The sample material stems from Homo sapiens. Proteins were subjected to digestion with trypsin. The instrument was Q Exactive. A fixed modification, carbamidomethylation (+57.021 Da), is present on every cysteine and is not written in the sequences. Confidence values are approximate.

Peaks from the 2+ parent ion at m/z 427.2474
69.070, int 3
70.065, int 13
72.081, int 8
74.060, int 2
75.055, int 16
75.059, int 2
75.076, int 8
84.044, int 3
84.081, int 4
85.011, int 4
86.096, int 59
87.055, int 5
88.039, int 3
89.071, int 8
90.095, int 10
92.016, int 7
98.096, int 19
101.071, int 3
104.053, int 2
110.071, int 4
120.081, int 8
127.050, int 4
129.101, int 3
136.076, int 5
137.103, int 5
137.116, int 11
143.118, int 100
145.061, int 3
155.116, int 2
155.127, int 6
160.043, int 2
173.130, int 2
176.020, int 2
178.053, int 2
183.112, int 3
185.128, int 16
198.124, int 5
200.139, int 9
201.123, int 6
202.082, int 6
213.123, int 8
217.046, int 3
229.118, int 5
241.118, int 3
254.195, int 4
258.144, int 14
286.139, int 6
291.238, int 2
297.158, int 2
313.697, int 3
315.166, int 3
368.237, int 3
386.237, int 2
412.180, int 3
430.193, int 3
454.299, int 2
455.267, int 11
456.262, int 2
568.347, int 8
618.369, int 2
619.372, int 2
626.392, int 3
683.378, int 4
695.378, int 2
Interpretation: GLDISNVK[Label:13C(6)15N(2)]
ID confidence: 0.85
Chemical formula: C30[13C]6H64N8[15N]2O13 | Matched intensity: 56% | Organism: Homo sapiens | Neutral mass: 852.480 Da
Assignments: {"155.13": "y1", "254.20": "y2", "368.24": "y3", "455.27": "y4", "568.35": "y5", "683.38": "y6", "286.14": "b3", "137.12": "y1-H2O", "143.12": "a2", "258.14": "a3", "173.13": "internal IS-CO", "183.11": "internal IS-H2O", "201.12": "internal IS", "202.08": "internal SN", "229.12": "internal LD", "315.17": "internal ISN", "430.19": "internal DISN", "72.08": "immonium V", "86.10": "immonium L/I", "87.06": "immonium N", "88.04": "immonium D"}